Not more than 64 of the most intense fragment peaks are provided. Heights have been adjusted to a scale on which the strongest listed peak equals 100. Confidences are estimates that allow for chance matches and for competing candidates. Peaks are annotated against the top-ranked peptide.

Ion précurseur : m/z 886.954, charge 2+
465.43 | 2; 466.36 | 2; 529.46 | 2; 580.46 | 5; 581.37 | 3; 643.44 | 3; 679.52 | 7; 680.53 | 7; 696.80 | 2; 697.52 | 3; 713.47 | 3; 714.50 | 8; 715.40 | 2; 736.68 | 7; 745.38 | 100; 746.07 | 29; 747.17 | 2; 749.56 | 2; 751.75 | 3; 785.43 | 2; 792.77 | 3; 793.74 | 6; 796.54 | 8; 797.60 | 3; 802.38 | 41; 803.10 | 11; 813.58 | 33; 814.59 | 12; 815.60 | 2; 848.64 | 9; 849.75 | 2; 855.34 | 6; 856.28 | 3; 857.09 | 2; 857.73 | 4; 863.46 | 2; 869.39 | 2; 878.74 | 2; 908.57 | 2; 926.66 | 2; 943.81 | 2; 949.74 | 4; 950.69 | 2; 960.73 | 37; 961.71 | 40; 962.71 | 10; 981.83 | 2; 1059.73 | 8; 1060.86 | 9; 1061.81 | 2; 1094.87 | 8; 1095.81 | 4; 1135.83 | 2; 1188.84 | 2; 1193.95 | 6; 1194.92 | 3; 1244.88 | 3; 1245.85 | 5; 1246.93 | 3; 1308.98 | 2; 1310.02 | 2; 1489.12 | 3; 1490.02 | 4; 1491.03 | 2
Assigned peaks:
465.43 → y4
529.46 → b5
580.46 → y5
679.52 → y6
697.52 → b7-NH3
714.50 → b7
715.40 → b7 13C
745.38 → y14²⁺
796.54 → b8-NH3
797.60 → b8-NH3 13C
802.38 → y15²⁺
813.58 → b8
814.59 → b8 13C
960.73 → y9
1059.73 → y10
1094.87 → b11
1095.81 → b11 13C
1193.95 → b12
1194.92 → b12 13C
1244.88 → y12
Sequence: AVNPM[Oxidation]GQVPAIVDNGFK (very strong)
Molecular formula: C78H125N21O24S; Calculated monoisotopic mass: 1771.8927 Da; Explained intensity: 58%; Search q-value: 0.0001

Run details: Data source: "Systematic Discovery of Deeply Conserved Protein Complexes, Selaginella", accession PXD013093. Sample organism: Selaginella moellendorffii. The sample: run type: fraction series; material: green tissue; extract: native protein extract, size exclusion chromatography; fraction: SEC fraction 26. Peptides were generated by digestion with trypsin. The instrument was Orbitrap Fusion Lumos. Fragments were measured at unit resolution, so match them within 0.5 m/z.